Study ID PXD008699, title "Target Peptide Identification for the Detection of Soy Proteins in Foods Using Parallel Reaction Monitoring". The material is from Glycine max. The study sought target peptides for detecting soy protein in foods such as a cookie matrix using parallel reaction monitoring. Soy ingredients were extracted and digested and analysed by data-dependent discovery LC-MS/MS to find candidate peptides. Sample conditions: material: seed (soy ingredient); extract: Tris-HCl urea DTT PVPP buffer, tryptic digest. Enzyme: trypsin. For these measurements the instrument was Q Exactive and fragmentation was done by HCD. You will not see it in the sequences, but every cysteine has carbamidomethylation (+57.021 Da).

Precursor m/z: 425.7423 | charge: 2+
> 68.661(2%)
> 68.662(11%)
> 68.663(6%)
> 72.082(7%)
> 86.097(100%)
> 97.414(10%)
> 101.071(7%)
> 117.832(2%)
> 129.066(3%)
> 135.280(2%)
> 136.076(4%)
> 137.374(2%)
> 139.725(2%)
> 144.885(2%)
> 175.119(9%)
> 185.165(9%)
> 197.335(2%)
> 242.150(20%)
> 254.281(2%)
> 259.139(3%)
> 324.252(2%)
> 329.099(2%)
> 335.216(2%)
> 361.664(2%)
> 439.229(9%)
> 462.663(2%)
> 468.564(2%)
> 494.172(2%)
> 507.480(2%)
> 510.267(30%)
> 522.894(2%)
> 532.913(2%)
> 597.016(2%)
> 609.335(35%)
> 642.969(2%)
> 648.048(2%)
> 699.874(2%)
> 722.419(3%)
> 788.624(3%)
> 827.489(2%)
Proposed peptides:
  GAIVAYTR, 99%
Modified residues: none
Formula: C38H63N11O11
Calculated mass: 849.4709 Da
Error: -0.9 ppm
Bonds covered: 5 of 7
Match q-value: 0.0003
Measured neutral mass: 849.470 Da
Order not fixed by the main ion series: G1-A2, Y6-T7
What each peak is: 86.10 -> Imm-L/I, 609.34 -> y5, 510.27 -> y4, 242.15 -> b3, 175.12 -> y1, 439.23 -> y3, 101.07 -> a2, 72.08 -> Imm-V, 136.08 -> Imm-Y, 129.07 -> b2, 722.42 -> y6, 259.14 -> y2-NH3